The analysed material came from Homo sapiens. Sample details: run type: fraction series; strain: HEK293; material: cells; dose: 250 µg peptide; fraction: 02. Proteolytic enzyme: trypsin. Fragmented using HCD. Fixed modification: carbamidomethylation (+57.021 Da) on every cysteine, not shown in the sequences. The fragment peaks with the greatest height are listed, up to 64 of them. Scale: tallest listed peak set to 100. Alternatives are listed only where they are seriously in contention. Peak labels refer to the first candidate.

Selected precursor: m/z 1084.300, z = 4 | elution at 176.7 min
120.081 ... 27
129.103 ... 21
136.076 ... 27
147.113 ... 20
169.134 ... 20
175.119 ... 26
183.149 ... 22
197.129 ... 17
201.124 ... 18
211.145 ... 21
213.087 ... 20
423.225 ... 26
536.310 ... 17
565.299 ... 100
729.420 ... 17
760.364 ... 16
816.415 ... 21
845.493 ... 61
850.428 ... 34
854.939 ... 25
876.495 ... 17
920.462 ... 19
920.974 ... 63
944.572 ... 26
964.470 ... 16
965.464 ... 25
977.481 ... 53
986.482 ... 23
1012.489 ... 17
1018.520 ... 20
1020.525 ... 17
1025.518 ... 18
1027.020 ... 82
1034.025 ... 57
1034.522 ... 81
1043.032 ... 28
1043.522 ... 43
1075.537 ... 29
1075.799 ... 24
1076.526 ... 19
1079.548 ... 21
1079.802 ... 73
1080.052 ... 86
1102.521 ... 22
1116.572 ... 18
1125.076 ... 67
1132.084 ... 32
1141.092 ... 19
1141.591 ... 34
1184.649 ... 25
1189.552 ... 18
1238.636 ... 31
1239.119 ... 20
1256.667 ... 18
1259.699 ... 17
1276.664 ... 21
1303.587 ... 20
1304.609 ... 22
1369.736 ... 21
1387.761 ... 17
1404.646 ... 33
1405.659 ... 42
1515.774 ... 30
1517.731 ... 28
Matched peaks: y1 (147.113); y5 (565.299); y8 (850.428); y9 (965.464); y10 (1102.521); y11 (1189.552); y12 (1303.587); y13 (1404.646); y14 (1517.731); y17^2 (920.974); y19^2 (1027.020); y21^2 (1125.076); y23^2 (1238.636); y28^3 (1020.525); b12 (1387.761); b17^2 (986.482); b18^2 (1043.032); b20^2 (1141.092); y1-H2O (129.103); y19-NH3^2 (1018.520); y21-NH3^2 (1116.572); b11-H2O (1256.667); b12-H2O (1369.736); b15-H2O^2 (854.939); b16-H2O^2 (920.462); b17-H2O^2 (977.481); b18-H2O^2 (1034.025); b18-NH3^2 (1034.522); b20-H2O^2 (1132.084); precursor-H2O^4 (1079.548); precursor-NH3^4 (1079.802); int. PV-CO (169.134); int. PI-CO (183.149); int. PV (197.129); int. PI (211.145); int. PD (213.087); int. PDPI (423.225); int. PDPIL (536.310); immonium Y (136.076); precursor-NH3^4 13C (1080.052); b20^2 13C (1141.591); y13 13C (1405.659)
Leading candidate: EPILNIHDLTQIHSDMNLPVPDPILLTNSHDGLDGPTYK isolated at M+1, probability 90%
Formula: C192H302N50O62S
Calculated mass: 4332.1736 Da
Share of listed intensity explained: 73%
Bond coverage: 16 of 38
Species: Homo sapiens
Precursor neutral mass: 4333.171 Da (M+1 peak)
Stretches of unproven order: E1-Q11, H13-M16, P19-V20, P21-D22, P23-L25, G32-D34, G35-Y38